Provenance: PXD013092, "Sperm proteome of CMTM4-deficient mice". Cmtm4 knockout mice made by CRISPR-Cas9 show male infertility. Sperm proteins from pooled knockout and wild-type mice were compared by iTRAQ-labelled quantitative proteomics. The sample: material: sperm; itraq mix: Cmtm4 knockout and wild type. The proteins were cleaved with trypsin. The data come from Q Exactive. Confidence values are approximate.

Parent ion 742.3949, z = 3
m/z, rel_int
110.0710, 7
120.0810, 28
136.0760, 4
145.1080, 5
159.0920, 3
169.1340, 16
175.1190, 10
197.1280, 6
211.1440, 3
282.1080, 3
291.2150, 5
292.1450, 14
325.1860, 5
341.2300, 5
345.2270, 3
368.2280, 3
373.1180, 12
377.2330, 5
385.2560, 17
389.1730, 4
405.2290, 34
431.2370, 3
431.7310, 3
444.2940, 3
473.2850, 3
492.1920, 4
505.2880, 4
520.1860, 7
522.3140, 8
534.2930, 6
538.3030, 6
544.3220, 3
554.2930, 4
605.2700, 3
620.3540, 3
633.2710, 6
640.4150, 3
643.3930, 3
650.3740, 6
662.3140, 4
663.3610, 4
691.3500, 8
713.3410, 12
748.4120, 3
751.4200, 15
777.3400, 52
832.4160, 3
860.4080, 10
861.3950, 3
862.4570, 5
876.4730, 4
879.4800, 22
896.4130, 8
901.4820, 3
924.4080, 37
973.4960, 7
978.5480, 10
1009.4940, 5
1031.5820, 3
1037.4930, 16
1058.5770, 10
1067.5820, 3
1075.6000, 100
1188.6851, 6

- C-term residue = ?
  R, arginine.

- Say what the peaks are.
  110.0710  imm H
120.0810  imm F
145.1080  intact tag
169.1340  int. PV-CO
175.1190  y1
197.1280  int. PV
211.1440  int. IP
292.1450  b1
325.1860  int. PVQ
341.2300  b2-CH4SO
368.2280  y3-NH3
373.1180  int. PC[Carbamidomethyl]D
377.2330  a2
385.2560  y3
405.2290  b2
431.2370  y7-H2O++
431.7310  y7-NH3++
505.2880  y4-NH3
520.1860  int. PC[Carbamidomethyl]DF
522.3140  y4
538.3030  y9++
554.2930  int. PVQTQ
633.2710  int. PC[Carbamidomethyl]DFL
650.3740  y5
662.3140  b4
691.3500  int. PVQTQH
713.3410  b5-CH4SO
751.4200  y6
777.3400  b5
860.4080  b6-CH4SO
862.4570  y14++
879.4800  y7
896.4130  a6
924.4080  b6
973.4960  b7-CH4SO
978.5480  y8
1009.4940  a7
1037.4930  b7
1058.5770  y9-NH3
1075.6000  y9
1188.6851  y10

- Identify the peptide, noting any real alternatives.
  [iTRAQ4plex]-M[Oxidation]IPC[Carbamidomethyl]DFLIPVQTQHPIR
Assignment confidence: 99%
Could also be: none close

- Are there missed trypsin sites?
  There are none.

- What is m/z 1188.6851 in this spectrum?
  m/z 1188.6851 is due to y10, that is, the last 10 residues (IPVQTQHPIR), charge 1+.